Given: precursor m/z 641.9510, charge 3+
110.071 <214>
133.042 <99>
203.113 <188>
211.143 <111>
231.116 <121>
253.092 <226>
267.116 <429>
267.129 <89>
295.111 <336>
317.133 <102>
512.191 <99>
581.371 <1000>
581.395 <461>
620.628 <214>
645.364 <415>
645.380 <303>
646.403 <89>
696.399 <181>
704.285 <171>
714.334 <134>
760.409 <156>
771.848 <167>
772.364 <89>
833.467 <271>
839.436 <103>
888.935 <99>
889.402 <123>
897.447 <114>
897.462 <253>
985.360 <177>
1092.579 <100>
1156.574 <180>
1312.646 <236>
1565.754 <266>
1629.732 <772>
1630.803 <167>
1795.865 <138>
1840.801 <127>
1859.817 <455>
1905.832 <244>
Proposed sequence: M(ox)FSDDGVC(cam)VHDPLIM(ox)R
Posterior probability: 0.99
Runners-up: nothing close
Modified residues: oxidation on M1, carbamidomethylation on C8 and oxidation on M15 | Molecular formula: C80H126N22O27S3 | Theoretical neutral mass: 1922.8325 Da | Bond coverage: 9 of 15 | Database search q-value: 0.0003 | Residues the ladder does not order: G6-V7, C8-V9, P12-R16
Fragment annotation: 110.071 [immonium H], 133.042 [immonium C(cam)], 231.116 [b2-CH4SO], 267.116 [a2], 295.111 [b2], 317.133 [int(GVC(cam))], 512.191 [int(C(cam)VHD)], 581.371 [y5-CH4SO], 645.380 [y5], 696.399 [y6-CH4SO], 704.285 [b7-CH4SO], 714.334 [y12^2+], 760.409 [y6], 771.848 [y13^2+], 833.467 [y7-CH4SO], 888.935 [y15^2+], 897.462 [y7], 1156.574 [y9], 1312.646 [y11], 1565.754 [y14-CH4SO], 1629.732 [y14]

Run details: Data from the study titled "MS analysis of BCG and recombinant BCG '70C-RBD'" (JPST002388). Conditions of this sample: organism: Mycobacterium bovis BCG; medium: Sauton medium; extract: SDS-PAGE gel band, in-gel trypsin digest. Enzyme used for proteolysis: trypsin. Instrument: TripleTOF 5600.